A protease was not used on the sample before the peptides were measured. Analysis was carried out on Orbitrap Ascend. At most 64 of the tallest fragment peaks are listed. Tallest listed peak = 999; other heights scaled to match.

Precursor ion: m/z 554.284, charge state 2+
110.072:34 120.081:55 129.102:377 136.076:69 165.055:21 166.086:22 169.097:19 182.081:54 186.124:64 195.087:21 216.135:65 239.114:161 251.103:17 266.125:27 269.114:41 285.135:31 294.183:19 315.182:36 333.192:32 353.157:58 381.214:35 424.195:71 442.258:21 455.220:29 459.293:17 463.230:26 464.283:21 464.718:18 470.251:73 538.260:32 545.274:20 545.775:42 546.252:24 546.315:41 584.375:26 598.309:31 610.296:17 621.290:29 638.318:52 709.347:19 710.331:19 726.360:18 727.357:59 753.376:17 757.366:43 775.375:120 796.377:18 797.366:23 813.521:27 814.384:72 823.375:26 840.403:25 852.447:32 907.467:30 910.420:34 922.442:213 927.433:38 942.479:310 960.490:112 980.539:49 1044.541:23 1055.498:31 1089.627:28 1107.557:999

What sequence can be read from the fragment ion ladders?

In neutral form, the 2+ precursor at m/z 554.284 has a mass of 1106.553 Da.

y series, read from the C-terminus, beginning at water plus a proton (19.018):
y1 166.086: +147.068 = F
y2 294.183: +128.097 = K
y3 381.214: +87.031 = S
y5 638.318: +257.104 = a gap that could be A + W, or E + Q
y6 775.375: +137.057 = H
y7 922.442: +147.067 = F
Beyond the last y ion, up to the whole peptide (MH+): 185.12 = a gap that could be G + K

From a start of one proton (1.007), the b ions read from the N-terminal end:
b2 186.124: +185.117 = a gap that could be G + K
b3 333.192: +147.068 = F
b4 470.251: +137.059 = H
b5 598.309: +128.058 = Q
b6 727.357: +129.048 = E
b7 814.384: +87.027 = S
b8 942.479: +128.095 = K
Last b -> MH+ - H2O (whole peptide): 147.07 = F

Putting the steps together: [185.117 Da]FHQESKF. This is not a full sequence.

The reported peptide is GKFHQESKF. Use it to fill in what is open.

GK weighs 185.116, for the gap of 185.117.
Total: 1106.551 Da calculated, 1106.553 Da from the precursor.

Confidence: 99%
Interpreted peaks: 110.072 (immonium H), 120.081 (immonium F), 166.086 (y1), 169.097 (b2-NH3), 186.124 (b2), 294.183 (y2), 315.182 (b3-H2O), 333.192 (b3), 381.214 (y3), 442.258 (a4), 463.230 (b8-NH3^2), 470.251 (b4), 545.274 (precursor-H2O^2), 545.775 (precursor-NH3^2), 598.309 (b5), 621.290 (y5-NH3), 638.318 (y5), 709.347 (b6-H2O), 710.331 (b6-NH3), 727.357 (b6), 757.366 (y6-H2O), 775.375 (y6), 796.377 (b7-H2O), 797.366 (b7-NH3), 814.384 (b7), 922.442 (y7), 942.479 (b8), 1107.557 (precursor)
Probable co-eluting peptide: KKVLDTKNY, 2+, precursor 554.82. Ions: 182.081 (y1), 584.375 (b5), 753.376 (y6), 813.521 (b7), 852.447 (y7), 980.539 (y8)